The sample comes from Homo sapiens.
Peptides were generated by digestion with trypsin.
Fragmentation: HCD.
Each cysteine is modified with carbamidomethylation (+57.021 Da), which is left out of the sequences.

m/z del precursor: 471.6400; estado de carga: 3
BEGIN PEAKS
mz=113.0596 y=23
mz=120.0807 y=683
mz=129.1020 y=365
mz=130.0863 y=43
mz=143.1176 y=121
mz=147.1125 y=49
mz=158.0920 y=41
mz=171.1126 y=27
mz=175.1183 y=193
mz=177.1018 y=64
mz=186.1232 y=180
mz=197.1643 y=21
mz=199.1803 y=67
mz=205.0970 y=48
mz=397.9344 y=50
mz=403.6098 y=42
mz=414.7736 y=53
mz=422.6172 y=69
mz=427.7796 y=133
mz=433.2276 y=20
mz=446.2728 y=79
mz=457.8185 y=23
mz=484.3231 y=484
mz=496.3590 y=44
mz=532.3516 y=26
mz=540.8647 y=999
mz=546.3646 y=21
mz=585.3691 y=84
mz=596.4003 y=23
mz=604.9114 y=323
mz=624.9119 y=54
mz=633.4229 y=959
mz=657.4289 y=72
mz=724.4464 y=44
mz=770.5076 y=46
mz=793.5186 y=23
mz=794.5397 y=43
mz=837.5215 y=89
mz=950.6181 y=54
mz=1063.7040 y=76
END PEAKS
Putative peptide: FGKLLLRLPSLR
Confidence: almost certain
Elemental formula: C67H117N19O14
Precursor error: -3.2 ppm
Intensity explained: 83%
Precursor neutral mass: 1411.898 Da
Order not shown by the fragments: L6-R7, L8-L11
Peaks accounted for:
175.1183 y1
585.3691 y5
427.7796 y7^2
484.3231 y8^2
540.8647 y9^2
604.9114 y10^2
403.6098 y10^3
633.4229 y11^2
422.6172 y11^3
205.0970 b2
446.2728 b4
414.7736 b7^2
158.0920 y1-NH3
724.4464 y6-NH3
837.5215 y7-NH3
950.6181 y8-NH3
1063.7040 y9-NH3
532.3516 y9-NH3^2
596.4003 y10-NH3^2
624.9119 y11-NH3^2
177.1018 a2
186.1232 GK internal
496.3590 LLLR internal
120.0807 imm(F)